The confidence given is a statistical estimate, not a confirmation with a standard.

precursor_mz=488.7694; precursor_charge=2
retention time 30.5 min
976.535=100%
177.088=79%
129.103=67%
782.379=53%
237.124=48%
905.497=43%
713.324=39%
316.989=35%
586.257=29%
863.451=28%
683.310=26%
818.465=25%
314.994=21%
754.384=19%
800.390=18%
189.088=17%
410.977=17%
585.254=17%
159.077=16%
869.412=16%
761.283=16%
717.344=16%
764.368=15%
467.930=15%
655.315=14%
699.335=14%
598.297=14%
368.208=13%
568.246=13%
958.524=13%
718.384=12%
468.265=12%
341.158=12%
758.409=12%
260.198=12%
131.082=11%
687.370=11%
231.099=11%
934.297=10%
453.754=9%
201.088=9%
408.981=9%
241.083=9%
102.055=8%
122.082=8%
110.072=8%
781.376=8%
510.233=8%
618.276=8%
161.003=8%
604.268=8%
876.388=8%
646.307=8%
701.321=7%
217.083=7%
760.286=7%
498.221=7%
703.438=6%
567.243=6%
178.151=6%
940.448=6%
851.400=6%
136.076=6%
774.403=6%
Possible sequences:
1. ASDDKTVKL, probability 90%
PTMs: none; Explained intensity: 22%; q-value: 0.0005; Organism: Homo sapiens; Neutral mass: 975.524 Da
Marked peaks: 131.082 a2; 159.077 b2; 260.198 y2; 618.276 b6; 699.335 b7-H2O; 703.438 y6; 717.344 b7; 818.465 y7; 905.497 y8; 976.535 prec

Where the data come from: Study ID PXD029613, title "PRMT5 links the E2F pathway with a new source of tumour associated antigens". The analysed material came from Homo sapiens. Conditions of this sample: strain: HCT116; material: colon cancer cells. The peptides under study were measured in the absence of a protease digestion step. Run on Orbitrap Fusion Lumos.